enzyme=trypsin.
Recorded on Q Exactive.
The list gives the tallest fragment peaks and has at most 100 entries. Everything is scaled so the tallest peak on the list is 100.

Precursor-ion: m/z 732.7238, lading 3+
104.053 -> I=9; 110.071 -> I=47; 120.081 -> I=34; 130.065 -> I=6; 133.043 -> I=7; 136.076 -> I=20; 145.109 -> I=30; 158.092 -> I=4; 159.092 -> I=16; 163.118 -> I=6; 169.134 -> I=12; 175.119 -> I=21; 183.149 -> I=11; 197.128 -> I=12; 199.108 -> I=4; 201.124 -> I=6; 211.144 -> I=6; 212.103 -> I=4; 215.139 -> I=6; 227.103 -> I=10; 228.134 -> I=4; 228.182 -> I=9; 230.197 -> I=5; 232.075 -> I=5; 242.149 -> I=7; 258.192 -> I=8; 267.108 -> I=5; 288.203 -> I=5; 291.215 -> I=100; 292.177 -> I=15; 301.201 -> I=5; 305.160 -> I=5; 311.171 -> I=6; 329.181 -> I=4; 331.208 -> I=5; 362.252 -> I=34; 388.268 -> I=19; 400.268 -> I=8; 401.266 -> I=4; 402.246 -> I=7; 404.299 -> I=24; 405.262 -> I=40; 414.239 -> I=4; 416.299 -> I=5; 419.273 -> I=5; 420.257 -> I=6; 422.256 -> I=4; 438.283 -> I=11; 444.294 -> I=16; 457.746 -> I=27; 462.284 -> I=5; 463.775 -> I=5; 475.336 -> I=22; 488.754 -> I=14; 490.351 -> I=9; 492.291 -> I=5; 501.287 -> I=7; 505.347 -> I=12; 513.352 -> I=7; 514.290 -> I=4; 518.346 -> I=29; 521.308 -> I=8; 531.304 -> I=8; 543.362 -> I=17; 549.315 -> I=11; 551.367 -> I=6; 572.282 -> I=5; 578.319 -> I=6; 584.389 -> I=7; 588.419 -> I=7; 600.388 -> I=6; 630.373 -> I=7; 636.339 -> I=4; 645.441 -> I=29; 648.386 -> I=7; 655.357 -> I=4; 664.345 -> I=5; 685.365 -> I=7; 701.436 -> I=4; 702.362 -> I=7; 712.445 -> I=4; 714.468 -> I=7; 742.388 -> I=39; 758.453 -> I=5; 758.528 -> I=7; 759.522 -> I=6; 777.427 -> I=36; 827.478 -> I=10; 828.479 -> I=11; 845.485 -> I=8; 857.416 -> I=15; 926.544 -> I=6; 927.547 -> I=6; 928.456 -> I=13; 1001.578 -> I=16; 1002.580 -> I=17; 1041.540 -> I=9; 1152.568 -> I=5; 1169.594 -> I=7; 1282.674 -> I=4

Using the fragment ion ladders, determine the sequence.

The precursor sits at m/z 732.7238 with charge 3+, so the neutral mass is 2195.150 Da.

Reading from the C-terminal end, the y series starts at water plus a proton (19.018):
y1 175.119: +156.101 = R
y(n) 492.291: +317.172 = residues left unassigned
y(n) 655.357: +163.066 = Y
y(n) 742.388: +87.031 = S
y(n) 857.416: +115.028 = a mass that would fit D
y(n) 928.456: +71.040 = A
y(n) 1041.540: +113.084 = L/I
y(n) 1169.594: +128.054 = Q
y(n) 1282.674: +113.080 = L/I
From the last y ion to the intact peptide (MH+): 913.48 = residues left unassigned

Start at 1.007 (a proton) and follow the b series from the N-terminus:
b1 258.192: +257.185 = L/I with the terminal +144.10
b2 405.262: +147.070 = F
b3 462.284: +57.022 = G
b4 549.315: +87.031 = S
b5 648.386: +99.071 = V
b6 777.427: +129.041 = E

b 777.427 plus y 1282.674 differs from the neutral mass plus two protons by 137.06 = H

Putting the steps together: [+144.1021]-LFGSVEHLQLA<115.028>SY<317.172>R. This is not a full sequence. Leu and Ile weigh the same, so both are written L.

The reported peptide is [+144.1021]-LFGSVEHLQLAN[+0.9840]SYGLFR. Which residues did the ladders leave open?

Gap 115.028 -> N[+0.9840] (115.027)
Gap 317.172 -> GLF (317.174)
Total: 2195.150 Da calculated, 2195.150 Da from the precursor.

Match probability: 99%
Fragment ions: 110.071 (imm. H) | 405.262 (b2) | 742.388 (y6) | 777.427 (b6) | 120.081 (imm. F) | 145.109 (tag ion) | 457.746 (b7++) | 175.119 (y1) | 136.076 (imm. Y) | 857.416 (y7) | 928.456 (y8) | 549.315 (b4) | 1041.540 (y9) | 531.304 (b4-H2O) | 258.192 (b1) | 630.373 (b5-H2O) | 1169.594 (y10) | 648.386 (b5) | 578.319 (b9++) | 1152.568 (y10-NH3) | 230.197 (a1) | 492.291 (y4) | 305.160 (y2-NH3) | 462.284 (b3) | 514.290 (b8++) | 655.357 (y5) | 158.092 (y1-NH3) | 1282.674 (y11)